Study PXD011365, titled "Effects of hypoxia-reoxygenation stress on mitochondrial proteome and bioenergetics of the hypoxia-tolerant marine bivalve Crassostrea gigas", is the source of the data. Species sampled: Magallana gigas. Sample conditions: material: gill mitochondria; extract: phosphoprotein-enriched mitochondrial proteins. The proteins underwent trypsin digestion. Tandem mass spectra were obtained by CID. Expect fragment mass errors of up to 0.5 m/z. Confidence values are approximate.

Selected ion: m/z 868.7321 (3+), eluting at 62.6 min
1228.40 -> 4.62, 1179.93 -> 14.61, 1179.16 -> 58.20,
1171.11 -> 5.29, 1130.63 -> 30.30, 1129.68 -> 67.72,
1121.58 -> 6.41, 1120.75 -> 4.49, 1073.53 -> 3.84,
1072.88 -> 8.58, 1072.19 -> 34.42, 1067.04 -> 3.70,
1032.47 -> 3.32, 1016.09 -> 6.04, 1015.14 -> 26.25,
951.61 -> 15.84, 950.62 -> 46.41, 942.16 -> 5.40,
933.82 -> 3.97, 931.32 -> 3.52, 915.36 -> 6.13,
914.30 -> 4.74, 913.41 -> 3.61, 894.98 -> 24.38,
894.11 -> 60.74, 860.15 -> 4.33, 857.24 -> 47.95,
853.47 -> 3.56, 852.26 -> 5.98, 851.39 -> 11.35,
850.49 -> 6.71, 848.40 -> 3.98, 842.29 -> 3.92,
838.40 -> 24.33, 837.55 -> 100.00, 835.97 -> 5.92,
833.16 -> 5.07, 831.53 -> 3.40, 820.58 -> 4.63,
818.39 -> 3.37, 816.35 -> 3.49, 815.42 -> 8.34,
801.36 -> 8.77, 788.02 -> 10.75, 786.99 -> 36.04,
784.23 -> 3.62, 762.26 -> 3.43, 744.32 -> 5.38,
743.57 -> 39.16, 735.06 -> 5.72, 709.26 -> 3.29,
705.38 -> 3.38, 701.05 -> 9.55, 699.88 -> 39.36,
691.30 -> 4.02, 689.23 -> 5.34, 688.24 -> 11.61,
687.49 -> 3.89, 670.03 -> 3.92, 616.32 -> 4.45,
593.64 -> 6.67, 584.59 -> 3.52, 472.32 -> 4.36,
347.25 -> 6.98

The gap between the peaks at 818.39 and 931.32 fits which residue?
Gap of 112.93 observed, consistent with residue mass 113.08 for leucine or isoleucine (L/I).

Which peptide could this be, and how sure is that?
C[Carbamidomethyl]SVDNELLTSSPDQDKPNQETAR - 99%

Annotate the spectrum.
b6-NH3 688.24 | b6-NH3 iso1 689.23 | y12(2+) 699.88 | b6 705.38 | y13(2+) 743.57 | y14(2+) 786.99 | b7-NH3 801.36 | y7 815.42 | y7 iso1 816.35 | b7 818.39 | b15(2+) 831.53 | y15(2+) 837.55 | y16(2+) 894.11 | b8-H2O 913.41 | b8 931.32 | y17(2+) 950.62 | y18(2+) 1015.14 | b9 1032.47 | y19(2+) 1072.19 | y20(2+) or b20(2+) 1129.68 | y21(2+) 1179.16

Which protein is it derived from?
Cell adhesion molecule 3 (CGI_10027152, K1PPP6), residues 396 to 418.

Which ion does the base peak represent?
m/z 837.55 corresponds to y15(2+), i.e. the last 15 residues (TSSPDQDKPNQETAR), charge 2+.

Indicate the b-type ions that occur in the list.
b6, b7, b8, b9 and b15.

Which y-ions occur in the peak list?
y7, y12, y13, y14, y15, y16, y17, y18, y19 and y21.